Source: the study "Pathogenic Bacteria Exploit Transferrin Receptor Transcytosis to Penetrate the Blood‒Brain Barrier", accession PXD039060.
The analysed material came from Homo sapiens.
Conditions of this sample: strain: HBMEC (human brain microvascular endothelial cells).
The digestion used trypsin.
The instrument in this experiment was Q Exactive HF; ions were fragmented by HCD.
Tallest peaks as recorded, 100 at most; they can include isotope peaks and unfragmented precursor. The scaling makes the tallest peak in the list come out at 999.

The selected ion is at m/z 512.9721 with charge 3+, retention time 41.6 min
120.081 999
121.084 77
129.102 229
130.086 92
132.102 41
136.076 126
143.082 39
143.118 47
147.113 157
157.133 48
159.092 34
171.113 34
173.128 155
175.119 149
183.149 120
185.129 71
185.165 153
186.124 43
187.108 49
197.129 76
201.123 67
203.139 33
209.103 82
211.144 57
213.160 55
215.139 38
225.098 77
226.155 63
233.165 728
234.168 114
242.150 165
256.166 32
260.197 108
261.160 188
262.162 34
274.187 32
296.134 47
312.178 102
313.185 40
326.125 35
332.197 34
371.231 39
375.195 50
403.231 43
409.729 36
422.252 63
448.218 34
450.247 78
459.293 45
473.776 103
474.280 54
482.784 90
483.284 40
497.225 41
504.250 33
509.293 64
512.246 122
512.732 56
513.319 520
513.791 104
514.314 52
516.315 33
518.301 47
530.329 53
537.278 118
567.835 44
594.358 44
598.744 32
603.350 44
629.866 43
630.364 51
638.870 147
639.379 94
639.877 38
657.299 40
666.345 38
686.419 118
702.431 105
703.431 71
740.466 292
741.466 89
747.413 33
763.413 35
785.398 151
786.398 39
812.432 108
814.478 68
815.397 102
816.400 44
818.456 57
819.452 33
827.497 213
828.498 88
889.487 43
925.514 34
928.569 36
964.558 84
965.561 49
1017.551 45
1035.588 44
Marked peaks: {"147.113": "y1 +K", "260.197": "y2 +L", "459.293": "y4 +AQ", "530.329": "y5 +A", "740.466": "y7 +PL", "827.497": "y8 +S", "964.558": "y9 +H", "482.784": "y9++", "1035.588": "y10 +A", "518.301": "y10++", "567.835": "y11++ +V", "603.350": "y12++ +A", "638.870": "y13++ +A", "261.160": "b2 +FL", "332.197": "b3 +A", "403.231": "b4 +A", "129.102": "y1-H2O", "130.086": "y1-NH3", "371.231": "y3-NH3", "473.776": "y9-H2O++", "509.293": "y10-H2O++", "629.866": "y13-H2O++", "630.364": "y13-NH3++", "233.165": "a2", "143.082": "internal-AA", "143.118": "internal-AV-CO", "157.133": "internal-LA-CO", "171.113": "internal-AV", "183.149": "internal-PL-CO", "185.129": "internal-LA", "209.103": "internal-AH", "211.144": "internal-PL", "225.098": "internal-HS", "242.150": "internal-QL", "256.166": "internal-LAA", "296.134": "internal-AHS", "313.185": "internal-AQL", "594.358": "internal-PLAAQL", "120.081": "immonium F", "121.084": "immonium F 13C", "234.168": "a2 13C", "262.162": "b2 13C", "474.280": "y9-H2O++ 13C", "483.284": "y9++ 13C", "741.466": "y7 13C", "828.498": "y8 13C", "965.561": "y9 13C"}
Proposed peptides:
1) FLAAVAHSPLAAQLK 99%
Elemental formula: C72H117N19O18 | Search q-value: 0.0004 | Taxon: Homo sapiens | Residues the ladder does not order: F1-L2, P9-L10, A12-Q13